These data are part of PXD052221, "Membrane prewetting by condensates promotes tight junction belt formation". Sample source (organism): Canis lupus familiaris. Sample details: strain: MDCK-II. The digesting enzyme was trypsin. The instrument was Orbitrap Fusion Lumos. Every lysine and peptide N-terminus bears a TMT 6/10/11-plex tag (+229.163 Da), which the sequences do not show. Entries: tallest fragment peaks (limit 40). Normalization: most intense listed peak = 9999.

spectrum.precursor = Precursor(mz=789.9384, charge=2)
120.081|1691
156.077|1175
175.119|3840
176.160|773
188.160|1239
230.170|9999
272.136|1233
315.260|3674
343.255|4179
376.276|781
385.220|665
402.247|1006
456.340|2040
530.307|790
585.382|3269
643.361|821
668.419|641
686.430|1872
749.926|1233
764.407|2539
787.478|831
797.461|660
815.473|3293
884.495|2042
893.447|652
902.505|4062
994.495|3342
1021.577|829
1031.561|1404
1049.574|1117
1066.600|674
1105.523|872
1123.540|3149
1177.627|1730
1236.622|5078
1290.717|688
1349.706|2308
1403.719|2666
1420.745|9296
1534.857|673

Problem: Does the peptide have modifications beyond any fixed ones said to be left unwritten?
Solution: None to report.

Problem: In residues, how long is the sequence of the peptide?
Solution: Length: 11 residues.

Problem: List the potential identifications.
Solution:
1. LLETESFQLNR - 0.99

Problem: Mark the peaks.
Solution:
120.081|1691 imm(F)
156.077|1175 none
175.119|3840 y1
176.160|773 none
188.160|1239 none
230.170|9999 cleaved tag
272.136|1233 y2-NH3
315.260|3674 a1
343.255|4179 b1
376.276|781 none
385.220|665 y3-NH3
402.247|1006 y3
456.340|2040 b2
530.307|790 y4
585.382|3269 b3
643.361|821 none
668.419|641 b4-H2O
686.430|1872 b4
749.926|1233 none
764.407|2539 y6
787.478|831 a5
797.461|660 b5-H2O
815.473|3293 b5
884.495|2042 b6-H2O
893.447|652 y7
902.505|4062 b6
994.495|3342 y8
1021.577|829 a7
1031.561|1404 b7-H2O
1049.574|1117 b7
1066.600|674 none
1105.523|872 y9-H2O
1123.540|3149 y9
1177.627|1730 b8
1236.622|5078 y10
1290.717|688 b9
1349.706|2308 none
1403.719|2666 none
1420.745|9296 none
1534.857|673 none

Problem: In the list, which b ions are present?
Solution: b1, b2, b3, b4, b5, b6, b7, b8 and b9.

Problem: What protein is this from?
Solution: Acetyl-CoA carboxylase 1 (ACACA, A0A8C0RX08), residues 634 to 644.

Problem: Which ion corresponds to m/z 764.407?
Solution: At m/z 764.407 the ion is y6, which denotes the last 6 residues (SFQLNR), charge 1+.

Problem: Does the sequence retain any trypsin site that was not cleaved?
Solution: Zero.